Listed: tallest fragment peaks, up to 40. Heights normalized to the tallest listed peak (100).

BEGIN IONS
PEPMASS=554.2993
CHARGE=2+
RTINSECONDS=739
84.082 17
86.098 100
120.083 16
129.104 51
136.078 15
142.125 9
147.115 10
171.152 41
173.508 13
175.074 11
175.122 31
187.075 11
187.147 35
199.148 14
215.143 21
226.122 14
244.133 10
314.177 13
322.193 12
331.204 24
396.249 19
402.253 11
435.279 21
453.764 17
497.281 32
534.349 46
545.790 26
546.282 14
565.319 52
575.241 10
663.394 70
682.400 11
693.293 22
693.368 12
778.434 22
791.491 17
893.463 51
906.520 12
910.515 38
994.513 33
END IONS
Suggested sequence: ITDNVYQVR (prob. 99%)
Modified residues: none
Molecular formula: C48H78N14O16
Matched intensity: 39%
Cleavages seen: 6 of 8
Protein match: Alkyl/aryl-sulfatase BDS1 (BDS1, Q08347)
Position in protein: 103-111
Taxon: Saccharomyces cerevisiae
Neutral mass: 1106.584 Da
Order taken from the database: N4-V5, Q7-V8
Fragment assignments: 86.10 immonium L/I, 136.08 immonium Y, 175.12 y1, 187.15 a2, 215.14 b2, 402.25 y3, 545.79 precursor-NH3++, 565.32 y4, 778.43 y6, 893.46 y7, 994.51 y8
Likely also present: DSDKEVLFR/2 at m/z 554.79, with 322.19 y2, 435.28 y3, 534.35 y4, 575.24 b5, 663.39 y5, 791.49 y6, 906.52 y7

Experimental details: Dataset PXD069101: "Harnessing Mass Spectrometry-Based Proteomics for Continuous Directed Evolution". Species of origin: Saccharomyces cerevisiae. Experimental condition: method: nano C18 LC, Orbitrap Fusion DDA, label-free. Digestion: trypsin. Fragment ions were generated by HCD.